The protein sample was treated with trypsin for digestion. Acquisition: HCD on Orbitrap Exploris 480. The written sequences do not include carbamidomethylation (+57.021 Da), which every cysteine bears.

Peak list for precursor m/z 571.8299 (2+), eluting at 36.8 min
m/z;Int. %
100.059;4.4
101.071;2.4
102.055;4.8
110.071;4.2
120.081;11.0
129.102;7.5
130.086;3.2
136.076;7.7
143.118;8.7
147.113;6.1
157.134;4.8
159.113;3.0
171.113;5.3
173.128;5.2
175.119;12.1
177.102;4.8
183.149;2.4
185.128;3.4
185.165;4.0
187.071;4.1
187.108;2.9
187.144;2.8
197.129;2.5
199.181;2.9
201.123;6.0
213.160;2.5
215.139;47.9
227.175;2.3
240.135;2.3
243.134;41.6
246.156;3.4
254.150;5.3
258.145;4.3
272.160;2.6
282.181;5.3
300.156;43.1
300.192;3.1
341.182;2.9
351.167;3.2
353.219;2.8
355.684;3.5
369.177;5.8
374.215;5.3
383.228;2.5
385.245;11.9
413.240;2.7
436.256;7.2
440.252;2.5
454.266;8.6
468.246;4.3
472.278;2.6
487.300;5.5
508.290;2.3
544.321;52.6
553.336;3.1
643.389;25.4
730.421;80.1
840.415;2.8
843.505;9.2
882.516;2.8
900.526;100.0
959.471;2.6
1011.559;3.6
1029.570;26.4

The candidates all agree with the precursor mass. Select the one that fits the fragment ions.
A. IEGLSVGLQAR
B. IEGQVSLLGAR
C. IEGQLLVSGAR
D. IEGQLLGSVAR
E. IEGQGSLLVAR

A
Match counts for b and y ions: 13 for A, 7 for B, 7 for C, 7 for D and 7 for E.

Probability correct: 99%
Assignments:
Imm-Q 101.07
Imm-E 102.06
int GL-CO 143.12
int SV-CO 159.11
int GL 171.11
int LS-CO 173.13
y1 175.12
int EG 187.07
int SV 187.11
int LS 201.12
a2 215.14
int GLS-H2O 240.14
b2 243.13
y2 246.16
int GLS 258.15
a3 272.16
int LSV-H2O 282.18
b3 300.16
int LSV 300.19
y3 374.22
a4 385.25
b4 413.24
y4 487.30
y5 544.32
y6 643.39
y7 730.42
y8 843.51
y9-H2O 882.52
y9 900.53
y10-H2O 1011.56
y10 1029.57